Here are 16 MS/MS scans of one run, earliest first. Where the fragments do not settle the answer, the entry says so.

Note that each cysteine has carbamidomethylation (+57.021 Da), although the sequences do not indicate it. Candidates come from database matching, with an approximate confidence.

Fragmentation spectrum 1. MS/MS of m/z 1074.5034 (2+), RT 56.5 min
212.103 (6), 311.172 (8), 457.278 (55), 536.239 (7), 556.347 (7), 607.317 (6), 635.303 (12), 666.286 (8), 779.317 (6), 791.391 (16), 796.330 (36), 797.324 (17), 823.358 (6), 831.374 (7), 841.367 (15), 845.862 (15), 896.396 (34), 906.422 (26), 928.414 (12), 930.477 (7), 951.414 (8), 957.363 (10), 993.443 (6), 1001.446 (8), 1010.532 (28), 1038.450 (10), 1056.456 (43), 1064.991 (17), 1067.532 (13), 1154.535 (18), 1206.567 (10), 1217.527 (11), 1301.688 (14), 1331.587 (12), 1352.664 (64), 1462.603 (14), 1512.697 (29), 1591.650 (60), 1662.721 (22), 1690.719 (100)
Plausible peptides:
- KYEDVCPTSHNMEVPNVK picked at isotope +1 (prob. 99%)
PTMs: only the fixed ones
Measured neutral mass: 2146.992 Da (M+1 peak)
Ions assigned:
212.103 6 int PN
311.172 8 int VPN
457.278 55 y4
536.239 7 b4
556.347 7 y5
607.317 6 ?
635.303 12 b5
666.286 8 b11++
779.317 6 ?
791.391 16 ?
796.330 36 b13++
797.324 17 ?
823.358 6 ?
831.374 7 ?
841.367 15 ?
845.862 15 b14++
896.396 34 ?
906.422 26 ?
928.414 12 y16++
930.477 7 y8
951.414 8 b16++
957.363 10 ?
993.443 6 b8
1001.446 8 y17-NH3++
1010.532 28 ?
1038.450 10 ?
1056.456 43 ?
1064.991 17 prec-H2O++
1067.532 13 y9
1154.535 18 ?
1206.567 10 ?
1217.527 11 b10
1301.688 14 ?
1331.587 12 b11
1352.664 64 y12
1462.603 14 b12
1512.697 29 y13
1591.650 60 b13
1662.721 22 a14
1690.719 100 b14

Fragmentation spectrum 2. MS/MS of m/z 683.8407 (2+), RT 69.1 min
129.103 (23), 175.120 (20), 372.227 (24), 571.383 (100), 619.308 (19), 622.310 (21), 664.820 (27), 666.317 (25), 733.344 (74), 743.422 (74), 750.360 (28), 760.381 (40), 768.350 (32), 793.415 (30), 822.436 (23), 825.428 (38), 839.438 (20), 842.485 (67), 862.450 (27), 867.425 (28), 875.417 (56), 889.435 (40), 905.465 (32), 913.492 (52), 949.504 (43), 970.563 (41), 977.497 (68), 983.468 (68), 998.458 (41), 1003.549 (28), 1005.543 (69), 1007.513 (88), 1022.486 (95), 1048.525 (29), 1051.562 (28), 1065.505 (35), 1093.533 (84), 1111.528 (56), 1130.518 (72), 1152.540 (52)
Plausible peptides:
- SETAAQM[Oxidation]LEEIK picked at isotope +1 (prob. 55%)
Measured neutral mass: 1365.667 Da (M+1 peak)
Ions assigned:
129.103 23 y1-H2O
175.120 20 ?
372.227 24 ?
571.383 100 ?
619.308 19 ?
622.310 21 ?
664.820 27 ?
666.317 25 ?
733.344 74 ?
743.422 74 ?
750.360 28 ?
760.381 40 y6-H2O
768.350 32 ?
793.415 30 ?
822.436 23 ?
825.428 38 ?
839.438 20 ?
842.485 67 ?
862.450 27 ?
867.425 28 ?
875.417 56 ?
889.435 40 y7-NH3
905.465 32 ?
913.492 52 ?
949.504 43 ?
970.563 41 ?
977.497 68 y8
983.468 68 ?
998.458 41 ?
1003.549 28 ?
1005.543 69 ?
1007.513 88 ?
1022.486 95 ?
1048.525 29 y9
1051.562 28 ?
1065.505 35 ?
1093.533 84 ?
1111.528 56 ?
1130.518 72 ?
1152.540 52 ?

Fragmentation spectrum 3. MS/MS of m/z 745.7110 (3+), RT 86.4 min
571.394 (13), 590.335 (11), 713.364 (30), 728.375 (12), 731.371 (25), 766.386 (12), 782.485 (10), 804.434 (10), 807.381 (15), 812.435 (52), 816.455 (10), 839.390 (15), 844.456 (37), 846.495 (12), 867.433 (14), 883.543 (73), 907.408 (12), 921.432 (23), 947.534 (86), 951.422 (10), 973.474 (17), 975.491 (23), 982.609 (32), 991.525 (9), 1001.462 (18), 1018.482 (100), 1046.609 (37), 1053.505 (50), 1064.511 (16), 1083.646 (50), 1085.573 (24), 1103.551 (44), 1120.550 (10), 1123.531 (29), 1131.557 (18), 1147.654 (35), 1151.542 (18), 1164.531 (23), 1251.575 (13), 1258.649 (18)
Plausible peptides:
- KPMNELVYQLPNGNSTETAK picked at isotope +1 (prob. 90%)
PTMs: none
Measured neutral mass: 2234.111 Da (M+1 peak)
Ions assigned:
571.394 13 ?
590.335 11 ?
713.364 30 b6
728.375 12 ?
731.371 25 ?
766.386 12 ?
782.485 10 ?
804.434 10 ?
807.381 15 y8
812.435 52 b7
816.455 10 ?
839.390 15 ?
844.456 37 ?
846.495 12 ?
867.433 14 ?
883.543 73 ?
907.408 12 ?
921.432 23 y9
947.534 86 ?
951.422 10 ?
973.474 17 ?
975.491 23 b8
982.609 32 ?
991.525 9 ?
1001.462 18 y10-NH3
1018.482 100 y10
1046.609 37 ?
1053.505 50 y19++
1064.511 16 ?
1083.646 50 ?
1085.573 24 ?
1103.551 44 b9
1120.550 10 ?
1123.531 29 ?
1131.557 18 y11
1147.654 35 ?
1151.542 18 ?
1164.531 23 ?
1251.575 13 ?
1258.649 18 ?

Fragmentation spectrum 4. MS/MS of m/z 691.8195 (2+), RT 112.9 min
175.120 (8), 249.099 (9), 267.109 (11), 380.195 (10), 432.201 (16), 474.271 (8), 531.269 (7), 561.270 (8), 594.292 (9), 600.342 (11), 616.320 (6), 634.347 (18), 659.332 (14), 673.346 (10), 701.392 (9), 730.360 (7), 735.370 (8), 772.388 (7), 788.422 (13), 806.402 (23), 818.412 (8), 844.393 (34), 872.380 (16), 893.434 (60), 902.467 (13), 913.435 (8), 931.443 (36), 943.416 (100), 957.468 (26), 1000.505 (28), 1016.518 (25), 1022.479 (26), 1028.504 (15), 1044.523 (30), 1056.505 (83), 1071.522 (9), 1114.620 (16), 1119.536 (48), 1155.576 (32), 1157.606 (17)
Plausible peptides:
- DFPESFQVPCR picked at isotope +1 (prob. 99%)
PTMs: only the fixed ones
Measured neutral mass: 1381.624 Da (M+1 peak)
Ions assigned:
175.120 8 y1
249.099 9 ?
267.109 11 ?
380.195 10 ?
432.201 16 y3
474.271 8 ?
531.269 7 y4
561.270 8 ?
594.292 9 ?
600.342 11 ?
616.320 6 ?
634.347 18 ?
659.332 14 y5
673.346 10 ?
701.392 9 ?
730.360 7 ?
735.370 8 ?
772.388 7 ?
788.422 13 ?
806.402 23 y6
818.412 8 ?
844.393 34 ?
872.380 16 ?
893.434 60 y7
902.467 13 ?
913.435 8 ?
931.443 36 ?
943.416 100 ?
957.468 26 ?
1000.505 28 ?
1016.518 25 ?
1022.479 26 y8
1028.504 15 ?
1044.523 30 ?
1056.505 83 ?
1071.522 9 ?
1114.620 16 ?
1119.536 48 y9
1155.576 32 ?
1157.606 17 ?

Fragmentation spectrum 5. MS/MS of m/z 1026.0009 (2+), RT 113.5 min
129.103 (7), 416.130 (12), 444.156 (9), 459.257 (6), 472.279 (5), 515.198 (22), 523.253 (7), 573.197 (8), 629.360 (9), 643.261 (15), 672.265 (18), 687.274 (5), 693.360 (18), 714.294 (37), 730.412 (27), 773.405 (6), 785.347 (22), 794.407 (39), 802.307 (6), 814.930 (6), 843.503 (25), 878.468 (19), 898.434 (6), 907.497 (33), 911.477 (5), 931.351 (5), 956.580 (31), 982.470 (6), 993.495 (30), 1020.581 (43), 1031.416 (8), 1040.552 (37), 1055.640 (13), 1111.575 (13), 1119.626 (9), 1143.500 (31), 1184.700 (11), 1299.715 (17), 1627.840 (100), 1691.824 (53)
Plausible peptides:
- DDKPACDEVIITGLGM[Oxidation]ATK picked at isotope +1 (prob. 99%)
PTMs: oxidation on M16
Measured neutral mass: 2049.987 Da (M+1 peak)
Ions assigned:
129.103 7 y1-H2O
416.130 12 ?
444.156 9 int PACD
459.257 6 y5-CH4SO
472.279 5 ?
515.198 22 ?
523.253 7 y5
573.197 8 int PACDE
629.360 9 y7-CH4SO
643.261 15 ?
672.265 18 int PACDEV
687.274 5 b6
693.360 18 y7
714.294 37 ?
730.412 27 y8-CH4SO
773.405 6 ?
785.347 22 ?
794.407 39 y8
802.307 6 b7
814.930 6 ?
843.503 25 ?
878.468 19 ?
898.434 6 ?
907.497 33 y9
911.477 5 ?
931.351 5 b8
956.580 31 y10-CH4SO
982.470 6 ?
993.495 30 prec-CH4SO++
1020.581 43 y10
1031.416 8 ?
1040.552 37 ?
1055.640 13 y11-CH4SO
1111.575 13 ?
1119.626 9 y11
1143.500 31 b10
1184.700 11 ?
1299.715 17 y13-CH4SO
1627.840 100 y16-CH4SO
1691.824 53 y16

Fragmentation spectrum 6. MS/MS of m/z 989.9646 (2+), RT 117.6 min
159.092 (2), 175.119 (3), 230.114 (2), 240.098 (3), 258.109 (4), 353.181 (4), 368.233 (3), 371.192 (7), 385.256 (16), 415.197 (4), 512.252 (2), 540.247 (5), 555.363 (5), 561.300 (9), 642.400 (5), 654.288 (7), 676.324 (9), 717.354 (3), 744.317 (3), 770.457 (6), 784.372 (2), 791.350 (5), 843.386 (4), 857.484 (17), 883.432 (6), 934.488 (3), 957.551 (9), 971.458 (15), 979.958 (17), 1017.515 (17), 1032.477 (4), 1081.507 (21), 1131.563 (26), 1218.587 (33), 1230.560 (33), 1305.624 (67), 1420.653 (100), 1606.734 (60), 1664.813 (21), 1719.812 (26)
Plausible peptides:
- QELWDSSNCSGASGIPLR picked at isotope +2 (prob. 99%)
PTMs: only the fixed ones
Measured neutral mass: 1977.915 Da (M+2 peak)
Ions assigned:
159.092 2 immonium W
175.119 3 y1
230.114 2 a2
240.098 3 b2-H2O
258.109 4 b2
353.181 4 b3-H2O
368.233 3 y3-NH3
371.192 7 b3
385.256 16 y3
415.197 4 int LWD
512.252 2 ?
540.247 5 b4-NH3
555.363 5 y5
561.300 9 ?
642.400 5 y6
654.288 7 b5-H2O
676.324 9 ?
717.354 3 ?
744.317 3 ?
770.457 6 y8
784.372 2 ?
791.350 5 ?
843.386 4 ?
857.484 17 y9
883.432 6 ?
934.488 3 ?
957.551 9 ?
971.458 15 ?
979.958 17 prec-H2O++
1017.515 17 y10
1032.477 4 ?
1081.507 21 ?
1131.563 26 y11
1218.587 33 y12
1230.560 33 ?
1305.624 67 y13
1420.653 100 y14
1606.734 60 y15
1664.813 21 ?
1719.812 26 y16

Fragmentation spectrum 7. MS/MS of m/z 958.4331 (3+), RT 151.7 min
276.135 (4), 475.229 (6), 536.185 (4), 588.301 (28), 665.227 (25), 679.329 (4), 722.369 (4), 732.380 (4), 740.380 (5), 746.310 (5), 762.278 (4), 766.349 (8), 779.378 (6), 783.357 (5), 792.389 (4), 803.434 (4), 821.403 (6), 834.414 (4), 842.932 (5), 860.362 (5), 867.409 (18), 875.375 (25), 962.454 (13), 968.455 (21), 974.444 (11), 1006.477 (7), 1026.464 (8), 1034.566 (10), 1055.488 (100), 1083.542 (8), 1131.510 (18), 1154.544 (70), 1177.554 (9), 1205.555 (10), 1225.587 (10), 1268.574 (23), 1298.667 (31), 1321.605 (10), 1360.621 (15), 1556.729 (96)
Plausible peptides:
- CVM[Oxidation]EEPIVDTVDENAVSTTSCCVLK picked at isotope +1 (prob. 95%)
- CVM[Oxidation]EEPIVDTVDEN[Deamidated]AVSTTSCCVLK (prob. 5%)
PTMs: oxidation on M3
Measured neutral mass: 2872.277 Da (M+1 peak)
Ions assigned (top candidate):
276.135 4 ?
475.229 6 ?
536.185 4 b4
588.301 28 ?
665.227 25 b5
679.329 4 y5
722.369 4 ?
732.380 4 ?
740.380 5 ?
746.310 5 ?
762.278 4 b6
766.349 8 y6
779.378 6 ?
783.357 5 y14-H2O++
792.389 4 ?
803.434 4 ?
821.403 6 ?
834.414 4 ?
842.932 5 ?
860.362 5 ?
867.409 18 y7
875.375 25 b7
962.454 13 ?
968.455 21 y8
974.444 11 b8
1006.477 7 ?
1026.464 8 ?
1034.566 10 ?
1055.488 100 y9
1083.542 8 ?
1131.510 18 ?
1154.544 70 y10
1177.554 9 ?
1205.555 10 ?
1225.587 10 y11
1268.574 23 ?
1298.667 31 ?
1321.605 10 y12-H2O
1360.621 15 ?
1556.729 96 ?

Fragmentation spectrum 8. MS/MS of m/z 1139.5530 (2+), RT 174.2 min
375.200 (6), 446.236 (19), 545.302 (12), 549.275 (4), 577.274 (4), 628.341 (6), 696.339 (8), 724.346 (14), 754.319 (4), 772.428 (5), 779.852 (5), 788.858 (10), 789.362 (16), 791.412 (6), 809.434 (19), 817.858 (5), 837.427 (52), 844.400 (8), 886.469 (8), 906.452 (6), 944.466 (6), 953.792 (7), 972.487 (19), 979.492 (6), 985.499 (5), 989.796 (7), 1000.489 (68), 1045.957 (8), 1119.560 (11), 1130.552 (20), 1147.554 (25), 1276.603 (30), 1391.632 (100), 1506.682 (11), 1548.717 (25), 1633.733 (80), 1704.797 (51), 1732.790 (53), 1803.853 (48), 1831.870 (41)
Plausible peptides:
- RAEGYFIYFEDNAGVVANNK picked at isotope +1 (prob. 99%)
PTMs: none
Measured neutral mass: 2277.091 Da (M+1 peak)
Ions assigned:
375.200 6 y3
446.236 19 y4
545.302 12 y5
549.275 4 a5
577.274 4 b5
628.341 6 ?
696.339 8 ?
724.346 14 b6
754.319 4 ?
772.428 5 y8
779.852 5 b13-H2O++
788.858 10 b13++
789.362 16 b13++ 13C
791.412 6 ?
809.434 19 a7
817.858 5 ?
837.427 52 b7
844.400 8 ?
886.469 8 y9
906.452 6 ?
944.466 6 ?
953.792 7 ?
972.487 19 ?
979.492 6 ?
985.499 5 ?
989.796 7 ?
1000.489 68 b8
1045.957 8 ?
1119.560 11 a9
1130.552 20 y11
1147.554 25 b9
1276.603 30 b10
1391.632 100 b11
1506.682 11 ?
1548.717 25 ?
1633.733 80 b14
1704.797 51 a15
1732.790 53 b15
1803.853 48 ?
1831.870 41 b16

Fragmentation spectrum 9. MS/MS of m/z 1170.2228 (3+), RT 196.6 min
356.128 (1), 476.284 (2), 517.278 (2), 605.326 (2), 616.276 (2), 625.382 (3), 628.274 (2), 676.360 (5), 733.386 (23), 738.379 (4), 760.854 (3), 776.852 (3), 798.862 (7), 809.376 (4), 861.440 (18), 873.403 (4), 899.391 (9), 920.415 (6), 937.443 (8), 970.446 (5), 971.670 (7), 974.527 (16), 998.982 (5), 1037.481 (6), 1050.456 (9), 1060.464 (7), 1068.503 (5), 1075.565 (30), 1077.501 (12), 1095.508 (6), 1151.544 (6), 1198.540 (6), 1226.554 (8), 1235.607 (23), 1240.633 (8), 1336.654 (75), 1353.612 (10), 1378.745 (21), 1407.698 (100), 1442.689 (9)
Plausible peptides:
- QLEETHAQGTMSGPEFAGNIATCTLQGAETVTR picked at isotope +3 (prob. 95%)
PTMs: only the fixed ones
Measured neutral mass: 3507.647 Da (M+3 peak)
Ions assigned:
356.128 1 ?
476.284 2 y4
517.278 2 ?
605.326 2 y5
616.276 2 int PEFAGN
625.382 3 ?
628.274 2 ?
676.360 5 y6
733.386 23 y7
738.379 4 ?
760.854 3 ?
776.852 3 ?
798.862 7 b15++
809.376 4 b7
861.440 18 y8
873.403 4 ?
899.391 9 b17-NH3++
920.415 6 b8-NH3
937.443 8 b8
970.446 5 ?
971.670 7 ?
974.527 16 y9
998.982 5 ?
1037.481 6 ?
1050.456 9 ?
1060.464 7 ?
1068.503 5 y20++
1075.565 30 y10
1077.501 12 b10-H2O
1095.508 6 b10
1151.544 6 ?
1198.540 6 ?
1226.554 8 b11
1235.607 23 y11
1240.633 8 ?
1336.654 75 y12
1353.612 10 ?
1378.745 21 ?
1407.698 100 y13
1442.689 9 ?

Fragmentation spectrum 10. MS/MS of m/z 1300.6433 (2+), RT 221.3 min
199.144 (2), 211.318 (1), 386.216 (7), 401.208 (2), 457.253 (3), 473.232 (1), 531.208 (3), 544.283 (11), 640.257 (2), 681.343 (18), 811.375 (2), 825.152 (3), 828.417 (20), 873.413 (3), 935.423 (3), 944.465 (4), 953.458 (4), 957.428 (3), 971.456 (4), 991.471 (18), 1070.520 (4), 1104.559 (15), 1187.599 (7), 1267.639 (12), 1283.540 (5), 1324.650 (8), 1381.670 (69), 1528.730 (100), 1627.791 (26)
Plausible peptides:
- VVLTGEGADEVFGGYLYFHSAPNR picked at isotope +2 (prob. 99%)
PTMs: none
Measured neutral mass: 2599.272 Da (M+2 peak)
Ions assigned:
199.144 2 b2
211.318 1 ?
386.216 7 y3
401.208 2 ?
457.253 3 y4
473.232 1 ?
531.208 3 ?
544.283 11 y5
640.257 2 ?
681.343 18 y6
811.375 2 y7-NH3
825.152 3 ?
828.417 20 y7
873.413 3 ?
935.423 3 ?
944.465 4 ?
953.458 4 b10-H2O
957.428 3 ?
971.456 4 b10
991.471 18 y8
1070.520 4 b11
1104.559 15 y9
1187.599 7 ?
1267.639 12 y10
1283.540 5 ?
1324.650 8 y11
1381.670 69 y12
1528.730 100 y13
1627.791 26 y14

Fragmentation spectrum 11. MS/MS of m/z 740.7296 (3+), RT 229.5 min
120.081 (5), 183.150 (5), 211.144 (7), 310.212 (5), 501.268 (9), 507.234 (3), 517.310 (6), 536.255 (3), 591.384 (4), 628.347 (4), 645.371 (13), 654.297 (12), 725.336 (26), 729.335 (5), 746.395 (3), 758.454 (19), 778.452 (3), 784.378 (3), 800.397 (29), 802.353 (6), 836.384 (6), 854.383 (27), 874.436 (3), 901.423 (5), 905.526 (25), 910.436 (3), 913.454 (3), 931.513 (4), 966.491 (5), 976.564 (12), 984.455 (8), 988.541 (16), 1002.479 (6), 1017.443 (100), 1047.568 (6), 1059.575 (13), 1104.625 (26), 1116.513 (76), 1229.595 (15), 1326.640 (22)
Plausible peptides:
- FPQYHEVTIGAAFLQQTIR picked at isotope +1 (prob. 99%)
PTMs: none
Measured neutral mass: 2219.167 Da (M+1 peak)
Ions assigned:
120.081 5 immonium F
183.150 5 ?
211.144 7 ?
310.212 5 ?
501.268 9 ?
507.234 3 ?
517.310 6 y4
536.255 3 b4
591.384 4 ?
628.347 4 y5-NH3
645.371 13 y5
654.297 12 ?
725.336 26 ?
729.335 5 ?
746.395 3 ?
758.454 19 y6
778.452 3 ?
784.378 3 ?
800.397 29 ?
802.353 6 b6
836.384 6 ?
854.383 27 ?
874.436 3 ?
901.423 5 b7
905.526 25 y7
910.436 3 ?
913.454 3 ?
931.513 4 ?
966.491 5 b17++
976.564 12 y8
984.455 8 b8-H2O
988.541 16 ?
1002.479 6 b8
1017.443 100 ?
1047.568 6 ?
1059.575 13 ?
1104.625 26 y10
1116.513 76 ?
1229.595 15 ?
1326.640 22 ?

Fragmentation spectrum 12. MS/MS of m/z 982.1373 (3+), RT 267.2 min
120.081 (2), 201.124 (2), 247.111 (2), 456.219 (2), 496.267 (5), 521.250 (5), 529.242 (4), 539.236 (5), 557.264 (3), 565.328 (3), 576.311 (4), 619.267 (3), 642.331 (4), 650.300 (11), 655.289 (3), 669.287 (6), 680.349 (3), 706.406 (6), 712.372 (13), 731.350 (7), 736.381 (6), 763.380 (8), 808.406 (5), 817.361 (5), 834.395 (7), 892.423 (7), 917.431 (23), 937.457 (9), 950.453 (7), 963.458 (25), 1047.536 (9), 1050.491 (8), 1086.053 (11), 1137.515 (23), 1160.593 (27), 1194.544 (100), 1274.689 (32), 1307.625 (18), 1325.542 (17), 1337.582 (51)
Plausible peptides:
- DRPSAGFADSAFDVISLGSSAEIESMQR picked at isotope +1 (prob. 90%)
PTMs: none
Measured neutral mass: 2943.390 Da (M+1 peak)
Ions assigned:
120.081 2 immonium F
201.124 2 int IS
247.111 2 ?
456.219 2 b4
496.267 5 ?
521.250 5 y4
529.242 4 b11-H2O++
539.236 5 ?
557.264 3 ?
565.328 3 ?
576.311 4 ?
619.267 3 ?
642.331 4 ?
650.300 11 y5
655.289 3 ?
669.287 6 b13++
680.349 3 ?
706.406 6 ?
712.372 13 ?
731.350 7 b7
736.381 6 ?
763.380 8 y6
808.406 5 ?
817.361 5 ?
834.395 7 ?
892.423 7 y7
917.431 23 ?
937.457 9 ?
950.453 7 ?
963.458 25 y8
1047.536 9 ?
1050.491 8 y9
1086.053 11 ?
1137.515 23 y10
1160.593 27 ?
1194.544 100 y11
1274.689 32 ?
1307.625 18 y12
1325.542 17 ?
1337.582 51 b13

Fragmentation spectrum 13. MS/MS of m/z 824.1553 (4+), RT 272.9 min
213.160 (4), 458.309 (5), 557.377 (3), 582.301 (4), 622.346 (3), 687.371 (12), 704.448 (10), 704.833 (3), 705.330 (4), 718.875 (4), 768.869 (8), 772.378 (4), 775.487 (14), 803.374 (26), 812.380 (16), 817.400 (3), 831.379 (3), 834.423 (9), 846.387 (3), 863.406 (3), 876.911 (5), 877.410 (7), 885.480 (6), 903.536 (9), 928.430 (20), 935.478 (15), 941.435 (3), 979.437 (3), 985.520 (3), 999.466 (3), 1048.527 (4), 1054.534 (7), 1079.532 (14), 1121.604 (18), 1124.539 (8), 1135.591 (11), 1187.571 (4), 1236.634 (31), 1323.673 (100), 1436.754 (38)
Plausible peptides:
- FNVLHW[Dioxidation]HIVDDQSFPYQSITFPELSNK (prob. 35%)
Measured neutral mass: 3292.592 Da
Ions assigned:
213.160 4 ?
458.309 5 ?
557.377 3 ?
582.301 4 ?
622.346 3 ?
687.371 12 y6
704.448 10 ?
704.833 3 b11++
705.330 4 b11++ 13C
718.875 4 ?
768.869 8 b12++
772.378 4 ?
775.487 14 ?
803.374 26 b13-H2O++
812.380 16 b13++
817.400 3 y7-NH3
831.379 3 ?
834.423 9 y7
846.387 3 ?
863.406 3 ?
876.911 5 b14-H2O++
877.410 7 b14-NH3++
885.480 6 ?
903.536 9 ?
928.430 20 ?
935.478 15 y8
941.435 3 ?
979.437 3 ?
985.520 3 ?
999.466 3 ?
1048.527 4 ?
1054.534 7 ?
1079.532 14 b8
1121.604 18 ?
1124.539 8 ?
1135.591 11 y10
1187.571 4 ?
1236.634 31 ?
1323.673 100 ?
1436.754 38 ?

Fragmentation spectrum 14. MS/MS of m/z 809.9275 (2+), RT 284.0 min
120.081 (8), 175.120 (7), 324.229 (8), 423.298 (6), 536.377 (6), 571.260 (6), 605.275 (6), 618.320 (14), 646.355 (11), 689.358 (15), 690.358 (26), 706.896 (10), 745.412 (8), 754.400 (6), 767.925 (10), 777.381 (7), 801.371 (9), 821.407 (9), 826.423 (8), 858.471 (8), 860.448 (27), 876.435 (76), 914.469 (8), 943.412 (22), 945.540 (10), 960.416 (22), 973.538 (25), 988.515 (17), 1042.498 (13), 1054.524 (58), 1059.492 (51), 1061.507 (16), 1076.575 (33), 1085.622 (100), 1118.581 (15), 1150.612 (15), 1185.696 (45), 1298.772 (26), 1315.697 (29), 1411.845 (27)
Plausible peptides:
- LEAEVMSLVADLEAK picked at isotope +1 (prob. 60%)
- VSSRETEVAELRSR (prob. 15%)
Measured neutral mass: 1617.840 Da (M+1 peak)
Ions assigned (top candidate):
120.081 8 ?
175.120 7 ?
324.229 8 ?
423.298 6 ?
536.377 6 ?
571.260 6 ?
605.275 6 ?
618.320 14 ?
646.355 11 ?
689.358 15 ?
690.358 26 ?
706.896 10 ?
745.412 8 y7
754.400 6 ?
767.925 10 ?
777.381 7 ?
801.371 9 ?
821.407 9 ?
826.423 8 ?
858.471 8 ?
860.448 27 ?
876.435 76 ?
914.469 8 ?
943.412 22 ?
945.540 10 y9
960.416 22 ?
973.538 25 ?
988.515 17 ?
1042.498 13 ?
1054.524 58 ?
1059.492 51 ?
1061.507 16 ?
1076.575 33 y10
1085.622 100 ?
1118.581 15 ?
1150.612 15 ?
1185.696 45 ?
1298.772 26 ?
1315.697 29 ?
1411.845 27 ?

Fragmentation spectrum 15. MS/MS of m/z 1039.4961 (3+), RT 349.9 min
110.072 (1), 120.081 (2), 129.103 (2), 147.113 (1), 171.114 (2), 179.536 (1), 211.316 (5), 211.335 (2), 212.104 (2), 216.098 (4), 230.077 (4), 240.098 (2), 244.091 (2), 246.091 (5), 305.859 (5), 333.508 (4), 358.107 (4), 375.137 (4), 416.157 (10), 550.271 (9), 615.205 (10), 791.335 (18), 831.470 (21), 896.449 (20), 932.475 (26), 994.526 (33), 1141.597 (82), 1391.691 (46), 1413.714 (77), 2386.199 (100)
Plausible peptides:
- MNEQEWNDVINTNLNSAFYFSSHIIK picked at isotope +2 (prob. 70%)
- MNEQEWN[Deamidated]DVINTNLNSAFYFSSHIIK picked at isotope +1 (prob. 5%)
- MNEQEWNDVIN[Deamidated]TNLNSAFYFSSHIIK picked at isotope +1 (prob. 5%)
Measured neutral mass: 3115.466 Da (M+2 peak)
Ions assigned (top candidate):
110.072 1 immonium H
120.081 2 immonium F
129.103 2 y1-H2O
147.113 1 y1
171.114 2 ?
179.536 1 ?
211.316 5 ?
211.335 2 ?
212.104 2 ?
216.098 4 int NT
230.077 4 int ND
240.098 2 ?
244.091 2 int NE
246.091 5 b2
305.859 5 ?
333.508 4 ?
358.107 4 b3-NH3
375.137 4 b3
416.157 10 int WND
550.271 9 ?
615.205 10 b5-NH3
791.335 18 ?
831.470 21 y7
896.449 20 ?
932.475 26 ?
994.526 33 y8
1141.597 82 y9
1391.691 46 ?
1413.714 77 y12
2386.199 100 ?

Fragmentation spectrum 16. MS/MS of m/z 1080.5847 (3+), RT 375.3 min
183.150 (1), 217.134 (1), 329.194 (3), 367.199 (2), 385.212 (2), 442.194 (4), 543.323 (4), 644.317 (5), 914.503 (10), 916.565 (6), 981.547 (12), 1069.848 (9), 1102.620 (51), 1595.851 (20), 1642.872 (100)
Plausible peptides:
- LPSSLPSSLVCPFPLPSEQVGELFLTLGPR picked at isotope +2 (prob. 60%)
Measured neutral mass: 3238.732 Da (M+2 peak)
Ions assigned:
183.150 1 a2
217.134 1 ?
329.194 3 y3
367.199 2 b4-H2O
385.212 2 b4
442.194 4 int PSEQ
543.323 4 y5
644.317 5 ?
914.503 10 ?
916.565 6 y8
981.547 12 b10
1069.848 9 ?
1102.620 51 y10
1595.851 20 b15
1642.872 100 y15

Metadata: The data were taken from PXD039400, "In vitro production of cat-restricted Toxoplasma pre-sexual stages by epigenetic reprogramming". Species in the dataset: Homo sapiens and Toxoplasma gondii RH. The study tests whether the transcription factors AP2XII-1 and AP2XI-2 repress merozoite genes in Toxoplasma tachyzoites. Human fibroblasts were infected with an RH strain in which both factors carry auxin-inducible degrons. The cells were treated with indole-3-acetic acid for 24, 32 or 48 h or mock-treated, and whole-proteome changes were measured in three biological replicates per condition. Sample details: strain: RH AP2XII-1 mAID / AP2XI-2 mAID; material: infected human foreskin fibroblast cells; genotype: AP2XII-1 and AP2XI-2 conditional double knockdown (auxin-inducible degron); treatment: indole-3-acetic acid (AP2 depletion); time: 48 h; medium: DMEM with 10% fetal bovine serum. Proteins were digested with trypsin. Instrument = Q Exactive HF.